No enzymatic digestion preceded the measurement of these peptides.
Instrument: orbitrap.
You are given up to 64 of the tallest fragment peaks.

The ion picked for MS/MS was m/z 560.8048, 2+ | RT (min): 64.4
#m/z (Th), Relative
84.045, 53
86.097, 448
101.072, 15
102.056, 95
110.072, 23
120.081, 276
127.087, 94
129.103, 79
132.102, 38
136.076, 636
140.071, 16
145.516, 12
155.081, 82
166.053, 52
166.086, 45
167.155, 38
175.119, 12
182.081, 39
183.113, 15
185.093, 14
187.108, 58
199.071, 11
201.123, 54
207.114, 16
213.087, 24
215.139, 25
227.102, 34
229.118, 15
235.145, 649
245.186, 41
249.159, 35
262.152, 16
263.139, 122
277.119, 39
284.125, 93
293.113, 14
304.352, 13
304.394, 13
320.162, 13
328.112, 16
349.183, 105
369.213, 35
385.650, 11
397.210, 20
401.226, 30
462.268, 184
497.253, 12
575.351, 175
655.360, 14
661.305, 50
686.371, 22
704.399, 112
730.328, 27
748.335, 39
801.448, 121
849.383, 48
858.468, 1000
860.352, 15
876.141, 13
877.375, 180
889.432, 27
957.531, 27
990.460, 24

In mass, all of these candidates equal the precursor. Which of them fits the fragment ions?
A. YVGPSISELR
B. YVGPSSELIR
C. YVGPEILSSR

Pick C, YVGPEILSSR. Totals of matched b and y ions: 8 for A, 8 for B and 12 for C.

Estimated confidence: 99%
Assignments: imm E-H2O = 84.05; imm L/I = 86.10; imm E = 102.06; GP-CO internal = 127.09; imm Y = 136.08; GP internal = 155.08; y1 = 175.12; LS-H2O internal = 183.11; LS internal = 201.12; PE internal = 227.10; a2 = 235.15; y2 = 262.15; b2 = 263.14; GPE internal = 284.13; b3 = 320.16; y3 = 349.18; GPEI internal = 397.21; y7^2 = 401.23; y4 = 462.27; y5 = 575.35; y6 = 704.40; y7 = 801.45; y8 = 858.47; y9 = 957.53